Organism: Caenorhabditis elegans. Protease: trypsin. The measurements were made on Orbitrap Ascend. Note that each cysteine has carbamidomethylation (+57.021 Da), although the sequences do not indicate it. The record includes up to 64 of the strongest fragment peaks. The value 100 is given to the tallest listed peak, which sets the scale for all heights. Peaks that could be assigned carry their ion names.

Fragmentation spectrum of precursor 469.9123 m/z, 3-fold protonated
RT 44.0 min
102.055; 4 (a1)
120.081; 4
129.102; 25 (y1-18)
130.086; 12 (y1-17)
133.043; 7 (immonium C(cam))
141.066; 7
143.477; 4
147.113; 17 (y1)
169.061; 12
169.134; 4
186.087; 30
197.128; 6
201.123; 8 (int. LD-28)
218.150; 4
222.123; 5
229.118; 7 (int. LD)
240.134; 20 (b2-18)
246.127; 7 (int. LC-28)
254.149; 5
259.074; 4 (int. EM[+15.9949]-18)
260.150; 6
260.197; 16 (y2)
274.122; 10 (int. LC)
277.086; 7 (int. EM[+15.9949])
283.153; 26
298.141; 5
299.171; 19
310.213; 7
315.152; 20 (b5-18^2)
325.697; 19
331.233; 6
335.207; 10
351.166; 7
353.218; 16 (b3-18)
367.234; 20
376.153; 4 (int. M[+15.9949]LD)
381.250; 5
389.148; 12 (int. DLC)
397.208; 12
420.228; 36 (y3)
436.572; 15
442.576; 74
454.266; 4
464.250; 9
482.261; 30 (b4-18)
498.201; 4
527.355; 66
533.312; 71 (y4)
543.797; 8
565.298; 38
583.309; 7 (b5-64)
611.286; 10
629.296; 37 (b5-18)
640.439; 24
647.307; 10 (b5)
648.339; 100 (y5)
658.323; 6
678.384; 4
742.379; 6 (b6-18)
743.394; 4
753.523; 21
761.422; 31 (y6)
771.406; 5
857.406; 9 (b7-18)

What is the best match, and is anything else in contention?
EKIEM[+15.9949]LDLCLK
Match confidence: 0.99